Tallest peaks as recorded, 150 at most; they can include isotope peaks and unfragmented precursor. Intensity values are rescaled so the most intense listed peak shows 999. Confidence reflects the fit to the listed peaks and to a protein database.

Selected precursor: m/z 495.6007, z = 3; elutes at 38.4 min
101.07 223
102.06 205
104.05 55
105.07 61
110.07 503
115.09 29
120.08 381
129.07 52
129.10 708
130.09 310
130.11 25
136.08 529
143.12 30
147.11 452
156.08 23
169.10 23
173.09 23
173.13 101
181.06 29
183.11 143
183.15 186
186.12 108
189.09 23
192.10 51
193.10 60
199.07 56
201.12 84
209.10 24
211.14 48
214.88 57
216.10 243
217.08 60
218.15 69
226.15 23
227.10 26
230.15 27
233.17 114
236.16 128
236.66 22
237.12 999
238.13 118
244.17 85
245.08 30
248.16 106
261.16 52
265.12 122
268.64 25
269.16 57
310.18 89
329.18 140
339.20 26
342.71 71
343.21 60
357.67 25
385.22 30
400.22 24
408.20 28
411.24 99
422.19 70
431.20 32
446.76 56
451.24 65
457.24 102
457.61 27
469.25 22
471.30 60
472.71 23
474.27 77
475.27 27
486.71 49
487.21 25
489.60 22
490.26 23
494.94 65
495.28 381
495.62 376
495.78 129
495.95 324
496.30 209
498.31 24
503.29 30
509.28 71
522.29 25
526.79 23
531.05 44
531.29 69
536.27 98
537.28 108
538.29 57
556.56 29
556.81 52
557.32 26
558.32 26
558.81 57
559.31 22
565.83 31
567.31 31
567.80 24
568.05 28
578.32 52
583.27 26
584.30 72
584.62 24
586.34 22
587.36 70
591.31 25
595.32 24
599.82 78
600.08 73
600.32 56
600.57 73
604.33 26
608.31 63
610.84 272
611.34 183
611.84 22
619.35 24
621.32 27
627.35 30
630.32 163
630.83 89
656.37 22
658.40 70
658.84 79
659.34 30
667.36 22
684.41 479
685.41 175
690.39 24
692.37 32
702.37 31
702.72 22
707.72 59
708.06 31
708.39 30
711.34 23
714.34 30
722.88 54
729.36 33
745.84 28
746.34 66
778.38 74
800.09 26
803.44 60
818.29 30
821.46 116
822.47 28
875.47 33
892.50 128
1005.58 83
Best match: TYSQLAHPIQQAK
Estimated confidence: almost certain
PTMs: none | Precursor mass error: +1.3 ppm | Share of listed intensity explained: 51% | Backbone bonds with an ion: 10 of 12 | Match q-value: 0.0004 | Protein match: Mitochondrial import inner membrane translocase subunit TIM44 (Timm44, O35857) | Location: 347-359 | Species: Mus musculus | Specificity: one end was not made by the enzyme | Residues whose order the peaks leave open: S3-Q4
Fragment annotation: 101.07 -> immonium Q, 110.07 -> immonium H, 129.10 -> y1-H2O, 130.09 -> y1-NH3, 130.11 -> y1-H2O isotope, 136.08 -> immonium Y, 147.11 -> y1, 183.15 -> internal PI-CO, 201.12 -> y2-NH3, 209.10 -> internal AH, 211.14 -> internal PI, 216.10 -> internal SQ, 218.15 -> y2, 237.12 -> a2, 238.13 -> a2 isotope, 265.12 -> b2, 329.18 -> y3-NH3, 339.20 -> internal PIQ, 342.71 -> y6^2+, 343.21 -> y6^2+ isotope, 400.22 -> internal SQLA, 411.24 -> y7^2+, 446.76 -> y8^2+, 457.24 -> y4-NH3, 474.27 -> y4, 475.27 -> y4 isotope, 489.60 -> precursor-H2O^3+, 503.29 -> y9^2+, 558.81 -> y10-NH3^2+, 559.31 -> y10-NH3^2+ isotope, 587.36 -> y5, 610.84 -> y11^2+, 611.34 -> y11^2+ isotope, 611.84 -> y11^2+ 2nd isotope, 684.41 -> y6, 685.41 -> y6 isotope, 692.37 -> y12^2+, 821.46 -> y7, 822.47 -> y7 isotope, 875.47 -> y8-NH3, 892.50 -> y8, 1005.58 -> y9

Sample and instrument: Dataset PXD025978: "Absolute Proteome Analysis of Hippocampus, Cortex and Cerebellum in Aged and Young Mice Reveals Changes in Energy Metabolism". The biological material was derived from Mus musculus. Recorded for this sample: strain: C57BL/10J; extract: SDS lysate, MED FASP LysC and trypsin digest. The proteins underwent trypsin digestion. Instrument: Q Exactive HF; fragmentation: HCD.